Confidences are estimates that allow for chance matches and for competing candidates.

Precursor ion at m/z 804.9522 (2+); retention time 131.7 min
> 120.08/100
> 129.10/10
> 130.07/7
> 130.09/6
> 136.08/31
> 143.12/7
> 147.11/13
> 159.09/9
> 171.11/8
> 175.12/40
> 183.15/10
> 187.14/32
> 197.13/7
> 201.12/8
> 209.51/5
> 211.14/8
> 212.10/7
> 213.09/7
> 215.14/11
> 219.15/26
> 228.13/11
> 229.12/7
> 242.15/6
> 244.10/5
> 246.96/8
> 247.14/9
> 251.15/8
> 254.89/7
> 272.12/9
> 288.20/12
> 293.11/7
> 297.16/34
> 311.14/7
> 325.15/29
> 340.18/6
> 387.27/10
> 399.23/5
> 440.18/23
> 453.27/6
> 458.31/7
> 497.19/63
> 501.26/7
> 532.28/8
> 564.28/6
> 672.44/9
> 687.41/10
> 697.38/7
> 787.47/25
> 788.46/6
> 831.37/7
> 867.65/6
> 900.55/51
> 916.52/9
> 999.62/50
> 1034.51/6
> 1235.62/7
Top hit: (-17.03)-QNVDGLVLDTLAVIR
Conf.: 99%
Also possible: -
Monoisotopic mass: 1607.8883 Da
Error: +1.0 ppm
Matched intensity: 52%
Backbone bonds with an ion: 11 of 14
Protein's organism: Homo sapiens
Residues the ladder does not order: Q1-V3, T10-L11
Assigned peaks: 497.19 [b(5)] | 900.55 [y(8)] | 999.62 [y(9)] | 175.12 [y(1)] | 297.16 [a(3)] | 187.14 [internal TL-CO] | 325.15 [b(3)] | 787.47 [y(7)] | 440.18 [b(4)] | 288.20 [y(2)] | 215.14 [internal TL] | 387.27 [y(3)] | 672.44 [y(6)] | 272.12 [internal VDG] | 201.12 [internal LD-CO] | 171.11 [internal GL] | 197.13 [internal TL-H2O] | 143.12 [internal GL-CO] | 229.12 [internal LD] | 458.31 [y(4)]

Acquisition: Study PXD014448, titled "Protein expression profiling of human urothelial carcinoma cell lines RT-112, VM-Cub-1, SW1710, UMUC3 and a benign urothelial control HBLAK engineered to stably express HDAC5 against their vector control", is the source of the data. Taxon: Homo sapiens. Recorded for this sample: strain: UM-UC-3; material: cultured cells; genotype: HDAC5 overexpression (lentiviral); health: urothelial carcinoma; medium: DMEM GlutaMAX with 10% fetal calf serum. The digest was prepared with trypsin. The instrument in this experiment was Q Exactive; ions were fragmented by HCD.